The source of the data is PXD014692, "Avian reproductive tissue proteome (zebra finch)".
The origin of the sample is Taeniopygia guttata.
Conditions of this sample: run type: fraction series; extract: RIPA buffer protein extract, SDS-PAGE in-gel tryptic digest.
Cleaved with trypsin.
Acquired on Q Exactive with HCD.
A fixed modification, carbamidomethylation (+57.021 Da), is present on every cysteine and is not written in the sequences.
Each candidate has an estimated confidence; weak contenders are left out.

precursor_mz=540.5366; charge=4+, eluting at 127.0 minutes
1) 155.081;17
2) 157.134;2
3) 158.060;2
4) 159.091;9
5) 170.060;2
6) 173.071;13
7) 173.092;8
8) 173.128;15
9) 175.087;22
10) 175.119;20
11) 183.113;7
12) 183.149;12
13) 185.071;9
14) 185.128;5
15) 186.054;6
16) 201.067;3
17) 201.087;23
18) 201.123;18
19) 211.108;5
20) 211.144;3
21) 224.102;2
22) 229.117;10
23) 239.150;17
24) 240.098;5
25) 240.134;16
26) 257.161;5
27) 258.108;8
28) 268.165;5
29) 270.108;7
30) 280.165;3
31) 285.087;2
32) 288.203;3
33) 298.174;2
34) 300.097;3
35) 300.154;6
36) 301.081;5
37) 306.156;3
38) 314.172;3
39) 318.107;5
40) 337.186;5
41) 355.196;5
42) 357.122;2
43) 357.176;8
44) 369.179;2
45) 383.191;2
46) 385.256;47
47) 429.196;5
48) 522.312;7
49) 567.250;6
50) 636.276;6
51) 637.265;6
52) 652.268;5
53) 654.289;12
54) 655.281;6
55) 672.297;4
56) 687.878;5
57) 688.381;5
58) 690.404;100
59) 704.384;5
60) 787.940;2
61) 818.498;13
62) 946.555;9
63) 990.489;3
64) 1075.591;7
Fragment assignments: [(175.12, "y1"), (288.20, "y2"), (385.26, "y3"), (522.31, "y4"), (690.40, "y6"), (818.50, "y7"), (946.56, "y8"), (1075.59, "y9"), (687.88, "y12++"), (787.94, "y14++"), (318.11, "b2"), (672.30, "b6"), (300.10, "b2-H2O"), (357.12, "b3-H2O"), (567.25, "b5-H2O"), (654.29, "b6-H2O"), (175.09, "a1"), (155.08, "internal-GP"), (157.13, "internal-LA-CO"), (173.09, "internal-AE-CO"), (173.13, "internal-LS-CO"), (183.11, "internal-LS-H2O"), (183.15, "internal-PL-CO"), (185.13, "internal-LA"), (201.09, "internal-AE"), (201.12, "internal-LS"), (211.11, "internal-EV-H2O"), (211.14, "internal-PL"), (229.12, "internal-EV"), (240.10, "internal-EQ-H2O"), (257.16, "internal-QK"), (258.11, "internal-EQ"), (268.17, "internal-GPL"), (270.11, "internal-DGP"), (280.17, "internal-PLS-H2O"), (298.17, "internal-PLS"), (300.15, "internal-AEV"), (306.16, "internal-PAH"), (314.17, "internal-LAE"), (355.20, "internal-GPLS"), (357.18, "internal-VEQ"), (383.19, "internal-DGPL"), (429.20, "internal-AEVE"), (159.09, "immonium W"), (688.38, "y12++ iso1")]
Peptide call: W[Oxidation]DGPLSLAEVEQKPAHPLR, 75%